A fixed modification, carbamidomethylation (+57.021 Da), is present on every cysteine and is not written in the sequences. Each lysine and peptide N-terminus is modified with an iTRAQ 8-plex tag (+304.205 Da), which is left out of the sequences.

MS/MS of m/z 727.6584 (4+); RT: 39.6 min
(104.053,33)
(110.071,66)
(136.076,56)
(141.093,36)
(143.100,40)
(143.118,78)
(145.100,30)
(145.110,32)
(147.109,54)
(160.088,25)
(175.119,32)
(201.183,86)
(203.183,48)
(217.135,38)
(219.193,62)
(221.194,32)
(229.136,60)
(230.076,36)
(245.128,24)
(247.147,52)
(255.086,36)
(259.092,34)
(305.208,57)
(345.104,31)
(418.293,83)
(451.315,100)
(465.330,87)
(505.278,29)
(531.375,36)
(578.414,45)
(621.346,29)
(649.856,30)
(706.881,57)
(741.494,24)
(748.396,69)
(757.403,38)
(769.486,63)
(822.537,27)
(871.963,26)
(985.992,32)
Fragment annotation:
y1 +K 451.315
b1 +I 418.293
b2 +I 531.375
b4 +TH 769.486
b8^2+ 621.346
b9^2+ +G 649.856
b10^2+ +N 706.881
b11^2+ +T 757.403
b15^2+ 985.992
b11-18^2+ 748.396
DND internal 345.104
immonium M 104.053
immonium H 110.071
intact tag 305.208
Interpretation: IITHPNFNGNTLDNDIM(ox)LIK [90%]
Mass error: +8.9 ppm | Explained intensity: 39% | Bond coverage: 9 of 19 | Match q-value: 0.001 | Source protein: Trypsin (P00761) | Order taken from the database: T3-H4, P5-N8, L12-D15, I16-I19

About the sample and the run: Organism(s): Microcystis aeruginosa. Digest: trypsin. Fragmentation was carried out by HCD, with Q Exactive HF as the instrument.